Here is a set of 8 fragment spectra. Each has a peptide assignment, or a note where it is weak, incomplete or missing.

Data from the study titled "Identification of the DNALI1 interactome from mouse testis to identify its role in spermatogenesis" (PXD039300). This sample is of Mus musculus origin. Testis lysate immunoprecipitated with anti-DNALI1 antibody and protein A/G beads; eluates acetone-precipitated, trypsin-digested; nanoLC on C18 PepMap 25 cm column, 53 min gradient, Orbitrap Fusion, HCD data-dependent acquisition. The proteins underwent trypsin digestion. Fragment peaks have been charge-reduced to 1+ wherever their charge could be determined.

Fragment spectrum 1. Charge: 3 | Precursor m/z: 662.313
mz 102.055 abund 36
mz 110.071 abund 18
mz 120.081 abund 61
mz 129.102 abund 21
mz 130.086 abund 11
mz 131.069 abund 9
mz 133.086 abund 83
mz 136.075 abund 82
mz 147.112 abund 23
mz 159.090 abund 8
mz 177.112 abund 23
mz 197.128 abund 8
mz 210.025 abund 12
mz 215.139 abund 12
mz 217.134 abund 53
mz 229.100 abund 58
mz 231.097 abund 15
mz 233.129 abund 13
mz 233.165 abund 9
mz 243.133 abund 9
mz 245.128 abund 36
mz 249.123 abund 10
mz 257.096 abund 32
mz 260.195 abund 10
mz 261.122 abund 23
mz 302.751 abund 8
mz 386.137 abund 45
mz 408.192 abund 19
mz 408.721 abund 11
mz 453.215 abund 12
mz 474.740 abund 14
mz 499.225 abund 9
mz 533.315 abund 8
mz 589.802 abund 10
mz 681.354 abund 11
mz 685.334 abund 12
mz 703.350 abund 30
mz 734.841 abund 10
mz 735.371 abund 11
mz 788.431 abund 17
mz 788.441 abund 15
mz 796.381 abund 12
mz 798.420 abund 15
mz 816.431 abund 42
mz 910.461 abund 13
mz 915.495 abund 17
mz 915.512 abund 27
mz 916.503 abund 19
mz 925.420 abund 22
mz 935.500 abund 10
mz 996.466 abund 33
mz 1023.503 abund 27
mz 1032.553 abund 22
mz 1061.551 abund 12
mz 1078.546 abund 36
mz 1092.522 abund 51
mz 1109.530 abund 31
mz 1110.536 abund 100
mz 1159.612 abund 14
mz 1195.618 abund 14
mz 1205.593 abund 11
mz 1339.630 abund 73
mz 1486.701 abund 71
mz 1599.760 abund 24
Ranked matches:
1. C[+39.9949]LELFTELAEDKENYK	0.75
Fragment assignments: 102.055: immonium E, 120.081: immonium F, 129.102: y1-H2O, 130.086: y1-NH3, 136.075: immonium Y, 147.112: y1, 215.139: internal-LE-CO, 229.100: a2, 231.097: internal-TE, 243.133: internal-LE, 249.123: internal-FT, 257.096: b2, 386.137: b3, 499.225: b4, 681.354: y5, 734.841: y12-H2O++, 796.381: y6, 925.420: y7, 996.466: y8, 1092.522: y9-NH3, 1109.530: y9, 1339.630: y11, 1486.701: y12, 1599.760: y13

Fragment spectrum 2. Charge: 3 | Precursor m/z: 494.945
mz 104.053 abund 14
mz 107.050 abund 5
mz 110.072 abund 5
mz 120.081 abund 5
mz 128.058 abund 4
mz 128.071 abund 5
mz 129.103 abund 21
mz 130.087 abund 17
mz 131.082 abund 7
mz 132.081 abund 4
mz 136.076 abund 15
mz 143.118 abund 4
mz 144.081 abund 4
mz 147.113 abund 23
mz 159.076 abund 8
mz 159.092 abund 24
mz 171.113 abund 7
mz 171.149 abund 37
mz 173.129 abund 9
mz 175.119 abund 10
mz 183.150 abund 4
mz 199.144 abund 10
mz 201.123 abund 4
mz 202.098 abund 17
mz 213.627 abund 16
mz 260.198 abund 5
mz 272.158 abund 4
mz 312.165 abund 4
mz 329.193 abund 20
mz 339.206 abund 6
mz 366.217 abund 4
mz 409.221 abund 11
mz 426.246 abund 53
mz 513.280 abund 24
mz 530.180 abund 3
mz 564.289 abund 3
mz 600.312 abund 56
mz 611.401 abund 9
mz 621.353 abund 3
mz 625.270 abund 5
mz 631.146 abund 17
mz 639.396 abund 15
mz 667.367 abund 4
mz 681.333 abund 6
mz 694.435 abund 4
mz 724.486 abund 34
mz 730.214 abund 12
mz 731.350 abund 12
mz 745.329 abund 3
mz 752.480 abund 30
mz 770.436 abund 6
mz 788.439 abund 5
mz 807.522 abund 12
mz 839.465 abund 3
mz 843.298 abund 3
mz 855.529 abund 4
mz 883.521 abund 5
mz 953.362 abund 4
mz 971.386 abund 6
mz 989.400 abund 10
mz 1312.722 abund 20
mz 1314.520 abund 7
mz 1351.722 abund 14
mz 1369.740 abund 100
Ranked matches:
1. LGAVR[+28.0313]GGLMSSPPGR	0.85
Modified residues: dimethylation on R5
Monoisotopic mass: 1481.8137 Da
Species: Mus musculus
Fragment assignments: 104.053: immonium M, 143.118: a2, 171.113: b2, 175.119: y1, 213.627: y4++, 312.165: y3-NH3, 329.193: y3, 409.221: y4-NH3, 426.246: y4, 513.280: y5, 600.312: y6, 611.401: a7, 639.396: b7, 724.486: a8, 731.350: y7, 752.480: b8, 855.529: a9, 883.521: b9, 1312.722: y13, 1351.722: y14-H2O, 1369.740: y14

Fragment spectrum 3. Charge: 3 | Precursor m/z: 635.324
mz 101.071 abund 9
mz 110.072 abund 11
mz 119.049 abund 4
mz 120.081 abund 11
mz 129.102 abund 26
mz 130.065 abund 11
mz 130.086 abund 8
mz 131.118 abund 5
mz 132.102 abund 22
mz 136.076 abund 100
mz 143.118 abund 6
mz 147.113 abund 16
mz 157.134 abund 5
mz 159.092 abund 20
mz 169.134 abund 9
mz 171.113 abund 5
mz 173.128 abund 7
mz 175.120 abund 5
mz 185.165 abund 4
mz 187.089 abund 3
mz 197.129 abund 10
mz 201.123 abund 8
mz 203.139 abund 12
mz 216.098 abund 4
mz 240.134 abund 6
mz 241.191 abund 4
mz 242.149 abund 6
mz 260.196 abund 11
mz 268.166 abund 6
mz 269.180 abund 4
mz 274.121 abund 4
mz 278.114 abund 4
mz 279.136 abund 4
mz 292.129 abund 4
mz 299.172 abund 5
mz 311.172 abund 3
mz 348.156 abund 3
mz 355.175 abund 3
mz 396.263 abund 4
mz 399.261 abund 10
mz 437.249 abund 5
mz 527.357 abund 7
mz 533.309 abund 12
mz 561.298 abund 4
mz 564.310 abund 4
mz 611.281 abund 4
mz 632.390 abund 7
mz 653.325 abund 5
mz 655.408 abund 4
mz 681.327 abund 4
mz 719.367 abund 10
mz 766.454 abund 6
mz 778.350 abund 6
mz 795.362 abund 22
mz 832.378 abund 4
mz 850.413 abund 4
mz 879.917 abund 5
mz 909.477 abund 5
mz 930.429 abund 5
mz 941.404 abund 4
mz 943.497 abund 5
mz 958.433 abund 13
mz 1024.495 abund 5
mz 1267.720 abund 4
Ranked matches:
1. YPSYGLNYYQQKPVAL	0.99
Modified residues: none
Monoisotopic mass: 1902.9516 Da
Species: Bos taurus
Peptide ends: one end was not made by the enzyme
Fragment assignments: 101.071: immonium Q, 132.102: y1, 136.076: immonium Y, 203.139: y2, 268.166: internal-PVA, 348.156: b3, 396.263: internal-KPVA, 399.261: y4, 527.357: y5, 655.408: y6, 681.327: b6, 766.454: y7-NH3, 778.350: b7-NH3, 795.362: b7, 941.404: b8-NH3, 958.433: b8

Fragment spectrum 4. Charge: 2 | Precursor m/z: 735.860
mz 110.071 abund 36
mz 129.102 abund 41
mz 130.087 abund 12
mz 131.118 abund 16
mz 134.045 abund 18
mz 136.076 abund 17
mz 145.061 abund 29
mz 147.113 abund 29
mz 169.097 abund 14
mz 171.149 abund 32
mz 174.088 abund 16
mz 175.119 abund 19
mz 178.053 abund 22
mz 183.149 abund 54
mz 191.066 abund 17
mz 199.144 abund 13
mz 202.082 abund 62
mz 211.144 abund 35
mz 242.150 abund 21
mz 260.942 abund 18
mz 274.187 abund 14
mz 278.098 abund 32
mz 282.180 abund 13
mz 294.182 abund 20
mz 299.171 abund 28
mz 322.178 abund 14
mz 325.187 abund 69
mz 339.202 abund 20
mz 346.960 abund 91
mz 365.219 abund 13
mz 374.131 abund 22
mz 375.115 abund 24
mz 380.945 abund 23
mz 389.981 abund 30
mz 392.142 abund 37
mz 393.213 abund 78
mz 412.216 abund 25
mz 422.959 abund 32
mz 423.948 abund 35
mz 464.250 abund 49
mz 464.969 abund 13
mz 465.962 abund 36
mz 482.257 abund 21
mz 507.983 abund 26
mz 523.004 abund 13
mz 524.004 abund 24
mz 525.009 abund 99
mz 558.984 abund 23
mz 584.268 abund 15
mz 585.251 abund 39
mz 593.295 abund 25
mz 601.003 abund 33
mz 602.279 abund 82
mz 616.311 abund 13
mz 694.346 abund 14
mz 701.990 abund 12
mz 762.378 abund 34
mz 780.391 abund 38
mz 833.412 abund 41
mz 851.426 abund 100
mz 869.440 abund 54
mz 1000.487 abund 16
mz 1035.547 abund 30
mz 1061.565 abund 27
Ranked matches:
1. QPIAAETSAPINSGD	0.90
Modified residues: none
Monoisotopic mass: 1469.6998 Da
Species: Mus musculus
Peptide ends: one end was not made by the enzyme
Fragment assignments: 134.045: y1, 191.066: y2, 278.098: y3, 282.180: internal-PIA, 322.178: b3-NH3, 325.187: internal-PIN, 339.202: b3, 374.131: y4-H2O, 375.115: y4-NH3, 392.142: y4, 393.213: b4-NH3, 412.216: internal-PINS, 464.250: b5-NH3, 482.257: internal-PIAAE, 584.268: y6-H2O, 585.251: y6-NH3, 593.295: b6-NH3, 602.279: y6, 694.346: b7-NH3, 780.391: b8-H2O, 851.426: b9-H2O, 869.440: b9, 1061.565: b11-H2O

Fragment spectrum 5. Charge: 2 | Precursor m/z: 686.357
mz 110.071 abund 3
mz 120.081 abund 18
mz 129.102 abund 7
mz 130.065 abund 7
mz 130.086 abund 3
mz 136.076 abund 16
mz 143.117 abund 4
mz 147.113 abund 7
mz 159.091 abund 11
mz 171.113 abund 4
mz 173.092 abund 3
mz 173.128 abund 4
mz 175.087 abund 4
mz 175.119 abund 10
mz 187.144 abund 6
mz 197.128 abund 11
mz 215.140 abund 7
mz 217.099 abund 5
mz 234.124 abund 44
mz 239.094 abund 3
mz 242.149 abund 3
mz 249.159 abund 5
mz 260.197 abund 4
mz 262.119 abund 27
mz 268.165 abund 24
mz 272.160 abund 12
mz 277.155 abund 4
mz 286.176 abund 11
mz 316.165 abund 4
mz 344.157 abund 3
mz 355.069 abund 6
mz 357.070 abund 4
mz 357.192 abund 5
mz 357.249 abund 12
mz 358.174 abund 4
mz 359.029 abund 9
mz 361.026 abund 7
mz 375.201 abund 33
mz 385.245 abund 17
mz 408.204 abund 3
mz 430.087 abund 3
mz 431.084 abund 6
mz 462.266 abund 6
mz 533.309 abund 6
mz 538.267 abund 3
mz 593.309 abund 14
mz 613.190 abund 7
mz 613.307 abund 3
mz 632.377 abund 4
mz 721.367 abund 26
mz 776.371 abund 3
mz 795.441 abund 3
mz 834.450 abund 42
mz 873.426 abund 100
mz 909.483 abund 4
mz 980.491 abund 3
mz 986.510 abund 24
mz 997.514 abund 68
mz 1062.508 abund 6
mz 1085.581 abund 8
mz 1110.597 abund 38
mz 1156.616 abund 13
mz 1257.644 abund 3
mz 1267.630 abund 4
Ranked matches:
1. NFIYLQMSSLR	0.65
2. NIFYLQMSSLR	0.10
Fragment assignments, assuming the first: 120.081: immonium F, 136.076: immonium Y, 175.119: y1, 234.124: a2, 242.149: internal-LQ, 249.159: internal-IY-CO, 262.119: b2, 277.155: internal-IY, 357.192: b3-H2O, 358.174: b3-NH3, 375.201: b3, 462.266: y4, 538.267: b4, 593.309: y5, 721.367: y6, 834.450: y7, 980.491: y8-NH3, 997.514: y8, 1110.597: y9

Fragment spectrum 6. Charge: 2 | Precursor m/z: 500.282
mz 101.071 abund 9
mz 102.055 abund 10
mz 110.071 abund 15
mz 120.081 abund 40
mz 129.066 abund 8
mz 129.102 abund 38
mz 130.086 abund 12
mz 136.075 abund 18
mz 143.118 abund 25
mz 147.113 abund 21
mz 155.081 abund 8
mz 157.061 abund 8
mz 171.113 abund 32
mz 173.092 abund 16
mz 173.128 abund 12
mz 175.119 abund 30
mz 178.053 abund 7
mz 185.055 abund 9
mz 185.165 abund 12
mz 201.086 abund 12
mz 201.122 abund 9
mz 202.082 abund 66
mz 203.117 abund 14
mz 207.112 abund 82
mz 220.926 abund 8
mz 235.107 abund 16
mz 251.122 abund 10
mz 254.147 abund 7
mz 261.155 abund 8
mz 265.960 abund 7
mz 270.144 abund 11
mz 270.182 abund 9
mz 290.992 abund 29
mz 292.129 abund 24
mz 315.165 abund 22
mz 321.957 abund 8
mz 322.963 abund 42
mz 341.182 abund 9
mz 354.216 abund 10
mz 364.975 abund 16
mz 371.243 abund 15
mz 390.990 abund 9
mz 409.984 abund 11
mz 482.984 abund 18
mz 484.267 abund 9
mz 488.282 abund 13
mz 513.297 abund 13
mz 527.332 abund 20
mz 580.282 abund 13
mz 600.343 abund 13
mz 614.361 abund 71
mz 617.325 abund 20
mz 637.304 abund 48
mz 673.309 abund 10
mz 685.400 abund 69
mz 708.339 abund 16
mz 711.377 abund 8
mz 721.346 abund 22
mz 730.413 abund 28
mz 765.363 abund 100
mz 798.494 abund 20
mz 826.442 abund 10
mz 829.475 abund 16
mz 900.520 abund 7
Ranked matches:
1. SNLASGVPVR	0.99
Modified residues: none
Monoisotopic mass: 998.5509 Da
Peptide ends: one end was not made by the enzyme
Fragment assignments: 175.119: y1, 185.055: b2-NH3, 202.082: b2, 315.165: b3, 341.182: internal-SGVP, 354.216: y3-NH3, 371.243: y3, 527.332: y5, 614.361: y6, 685.400: y7, 798.494: y8

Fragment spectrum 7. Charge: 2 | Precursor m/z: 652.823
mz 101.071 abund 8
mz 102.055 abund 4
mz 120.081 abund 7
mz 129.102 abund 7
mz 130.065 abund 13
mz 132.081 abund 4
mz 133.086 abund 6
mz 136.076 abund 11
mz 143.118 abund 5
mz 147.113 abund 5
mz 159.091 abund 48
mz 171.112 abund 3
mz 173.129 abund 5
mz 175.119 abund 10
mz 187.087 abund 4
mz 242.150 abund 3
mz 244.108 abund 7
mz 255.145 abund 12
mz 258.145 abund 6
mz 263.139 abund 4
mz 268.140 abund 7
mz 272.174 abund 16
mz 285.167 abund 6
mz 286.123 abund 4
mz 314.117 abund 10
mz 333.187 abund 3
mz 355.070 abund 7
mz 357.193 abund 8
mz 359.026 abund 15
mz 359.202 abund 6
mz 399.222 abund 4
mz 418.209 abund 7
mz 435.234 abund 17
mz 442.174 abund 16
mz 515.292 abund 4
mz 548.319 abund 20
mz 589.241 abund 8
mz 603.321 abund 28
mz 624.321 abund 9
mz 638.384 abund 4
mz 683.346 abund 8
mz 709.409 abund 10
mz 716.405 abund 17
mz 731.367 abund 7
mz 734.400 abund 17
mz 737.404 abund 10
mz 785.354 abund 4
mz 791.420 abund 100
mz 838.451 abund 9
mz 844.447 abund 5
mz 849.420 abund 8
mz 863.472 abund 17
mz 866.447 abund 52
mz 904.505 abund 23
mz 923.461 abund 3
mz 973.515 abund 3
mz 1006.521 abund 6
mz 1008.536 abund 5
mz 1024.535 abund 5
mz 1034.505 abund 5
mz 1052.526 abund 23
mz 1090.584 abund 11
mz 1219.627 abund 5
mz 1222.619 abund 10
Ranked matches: no peptide assigned

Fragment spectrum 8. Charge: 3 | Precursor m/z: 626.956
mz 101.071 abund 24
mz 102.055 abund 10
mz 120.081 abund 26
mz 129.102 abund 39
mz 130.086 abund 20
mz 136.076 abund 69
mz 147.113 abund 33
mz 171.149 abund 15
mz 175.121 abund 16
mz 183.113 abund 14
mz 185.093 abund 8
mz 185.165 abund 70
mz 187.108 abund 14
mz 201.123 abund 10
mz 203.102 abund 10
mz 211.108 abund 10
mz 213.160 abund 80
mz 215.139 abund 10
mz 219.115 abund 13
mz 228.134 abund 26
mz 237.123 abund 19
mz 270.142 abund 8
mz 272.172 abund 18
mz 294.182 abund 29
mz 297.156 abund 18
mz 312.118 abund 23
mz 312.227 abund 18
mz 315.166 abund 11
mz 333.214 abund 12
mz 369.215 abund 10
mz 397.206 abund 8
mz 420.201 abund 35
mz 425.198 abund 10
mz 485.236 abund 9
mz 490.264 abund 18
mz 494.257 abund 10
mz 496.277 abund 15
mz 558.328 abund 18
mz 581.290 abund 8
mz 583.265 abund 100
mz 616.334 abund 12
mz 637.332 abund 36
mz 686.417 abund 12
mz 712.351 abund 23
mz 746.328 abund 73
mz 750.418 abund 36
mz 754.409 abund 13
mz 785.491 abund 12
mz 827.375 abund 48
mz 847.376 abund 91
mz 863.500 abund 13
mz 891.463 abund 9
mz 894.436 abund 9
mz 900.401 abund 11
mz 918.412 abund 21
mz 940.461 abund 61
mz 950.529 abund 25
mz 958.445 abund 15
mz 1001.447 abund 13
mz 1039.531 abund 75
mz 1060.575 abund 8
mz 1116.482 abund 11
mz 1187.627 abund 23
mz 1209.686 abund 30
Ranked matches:
1. LNSVTTEDTATYYC[+71.0371]AR	0.75
Fragment assignments: 102.055: immonium E, 136.076: immonium Y, 175.121: y1, 211.108: b2-NH3, 228.134: b2, 297.156: b3-H2O, 315.166: b3, 397.206: b4-NH3, 420.201: y3, 583.265: y4, 616.334: b6, 746.328: y5, 847.376: y6, 900.401: y7-H2O, 918.412: y7, 1001.447: y8-H2O, 1116.482: y9-H2O